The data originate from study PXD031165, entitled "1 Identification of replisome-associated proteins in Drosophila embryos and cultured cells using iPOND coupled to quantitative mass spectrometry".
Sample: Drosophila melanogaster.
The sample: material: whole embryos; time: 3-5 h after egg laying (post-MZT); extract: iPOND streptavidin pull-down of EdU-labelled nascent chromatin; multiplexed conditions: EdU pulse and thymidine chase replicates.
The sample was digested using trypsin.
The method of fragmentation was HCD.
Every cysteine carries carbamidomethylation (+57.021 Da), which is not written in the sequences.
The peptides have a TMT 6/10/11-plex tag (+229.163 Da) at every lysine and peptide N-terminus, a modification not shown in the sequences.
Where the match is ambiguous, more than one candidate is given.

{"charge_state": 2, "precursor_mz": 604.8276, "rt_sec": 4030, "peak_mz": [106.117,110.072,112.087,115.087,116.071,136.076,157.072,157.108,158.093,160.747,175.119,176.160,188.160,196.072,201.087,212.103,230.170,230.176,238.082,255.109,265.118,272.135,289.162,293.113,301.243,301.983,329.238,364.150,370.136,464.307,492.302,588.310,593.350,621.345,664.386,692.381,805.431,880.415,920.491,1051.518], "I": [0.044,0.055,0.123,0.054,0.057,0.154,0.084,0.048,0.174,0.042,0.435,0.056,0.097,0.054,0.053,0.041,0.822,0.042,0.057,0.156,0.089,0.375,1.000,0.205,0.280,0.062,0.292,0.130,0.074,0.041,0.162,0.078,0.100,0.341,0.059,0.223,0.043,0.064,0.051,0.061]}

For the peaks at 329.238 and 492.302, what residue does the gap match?
The spacing comes out at 163.064. That corresponds to tyrosine (Y), residue mass 163.063.

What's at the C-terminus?
Residue: arginine (R).

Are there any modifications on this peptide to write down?
No reportable modification.

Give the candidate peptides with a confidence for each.
1. VYEALDNR | 99%

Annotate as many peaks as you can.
{"289.162": "y2", "230.170": "whole tag", "175.119": "y1", "272.135": "y2-NH3", "621.345": "b3", "329.238": "b1", "301.243": "a1", "692.381": "b4", "293.113": "internal YE", "158.093": "y1-NH3", "492.302": "b2", "136.076": "imm. Y", "364.150": "internal YEA", "112.087": "imm. R-NH3", "593.350": "a3", "265.118": "internal YE-CO", "588.310": "y5", "880.415": "y7", "664.386": "a4", "201.087": "internal EA", "920.491": "b6", "157.108": "y1-H2O", "464.307": "a2"}

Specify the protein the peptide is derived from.
CDC16 (Cdc16, O96679), residues 161 to 168 (other genes whose proteins hold it: 1).

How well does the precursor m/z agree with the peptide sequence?
Referenced to the computed m/z of 604.8273, the error is +0.5 ppm.